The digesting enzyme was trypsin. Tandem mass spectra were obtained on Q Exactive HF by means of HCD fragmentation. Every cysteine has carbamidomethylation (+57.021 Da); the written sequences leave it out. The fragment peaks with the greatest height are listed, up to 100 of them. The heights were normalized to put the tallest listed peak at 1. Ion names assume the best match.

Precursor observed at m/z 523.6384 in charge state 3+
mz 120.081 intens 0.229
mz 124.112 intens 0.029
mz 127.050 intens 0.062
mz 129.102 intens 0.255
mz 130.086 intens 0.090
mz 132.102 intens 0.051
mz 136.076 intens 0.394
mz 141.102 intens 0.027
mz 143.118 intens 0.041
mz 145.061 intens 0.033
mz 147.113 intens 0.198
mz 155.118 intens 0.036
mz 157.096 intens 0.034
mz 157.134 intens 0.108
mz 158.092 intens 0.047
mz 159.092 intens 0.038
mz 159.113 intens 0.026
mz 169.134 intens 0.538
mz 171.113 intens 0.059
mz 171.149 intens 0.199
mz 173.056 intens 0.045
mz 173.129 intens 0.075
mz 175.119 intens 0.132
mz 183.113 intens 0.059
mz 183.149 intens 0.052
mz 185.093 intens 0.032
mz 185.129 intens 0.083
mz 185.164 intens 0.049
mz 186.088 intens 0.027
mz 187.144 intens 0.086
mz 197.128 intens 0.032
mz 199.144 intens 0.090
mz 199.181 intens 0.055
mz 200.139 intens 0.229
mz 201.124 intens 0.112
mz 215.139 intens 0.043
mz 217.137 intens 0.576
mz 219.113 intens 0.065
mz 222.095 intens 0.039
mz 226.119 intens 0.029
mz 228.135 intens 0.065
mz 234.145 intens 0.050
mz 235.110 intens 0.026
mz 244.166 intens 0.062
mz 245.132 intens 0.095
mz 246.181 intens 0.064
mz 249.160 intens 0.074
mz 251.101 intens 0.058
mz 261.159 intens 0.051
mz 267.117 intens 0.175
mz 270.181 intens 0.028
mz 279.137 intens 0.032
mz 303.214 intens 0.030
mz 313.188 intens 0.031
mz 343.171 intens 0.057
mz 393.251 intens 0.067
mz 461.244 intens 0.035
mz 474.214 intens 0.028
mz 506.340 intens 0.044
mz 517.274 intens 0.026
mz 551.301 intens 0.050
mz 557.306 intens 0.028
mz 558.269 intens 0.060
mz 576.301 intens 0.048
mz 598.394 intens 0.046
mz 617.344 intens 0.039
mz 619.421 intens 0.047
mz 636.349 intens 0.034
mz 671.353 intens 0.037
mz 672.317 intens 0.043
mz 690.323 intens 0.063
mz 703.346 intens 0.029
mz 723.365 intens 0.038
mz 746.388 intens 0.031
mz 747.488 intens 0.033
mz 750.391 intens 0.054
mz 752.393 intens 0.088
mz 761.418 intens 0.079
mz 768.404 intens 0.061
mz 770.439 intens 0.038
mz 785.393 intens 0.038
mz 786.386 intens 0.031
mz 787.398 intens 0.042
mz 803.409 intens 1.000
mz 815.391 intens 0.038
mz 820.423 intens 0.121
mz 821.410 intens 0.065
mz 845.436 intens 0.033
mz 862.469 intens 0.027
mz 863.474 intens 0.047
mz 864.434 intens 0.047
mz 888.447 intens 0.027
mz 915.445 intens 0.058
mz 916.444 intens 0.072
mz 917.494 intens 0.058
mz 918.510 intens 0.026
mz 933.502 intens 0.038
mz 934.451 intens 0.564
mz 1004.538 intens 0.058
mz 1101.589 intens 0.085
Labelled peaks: 175.119 -> y1, 303.214 -> y2, 761.418 -> y6, 1004.538 -> y9, 1101.589 -> y10, 551.301 -> y10^2+, 199.144 -> b2, 158.092 -> y1-17, 171.149 -> a2
Best match: VVIGVPSGVTEVEKR (prob. 90%)
Theoretical neutral mass: 1567.8934 Da
Explained intensity: 9%
Bond coverage: 6 of 14
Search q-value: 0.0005
Order taken from the database: I3-V5, S7-V9, T10-E13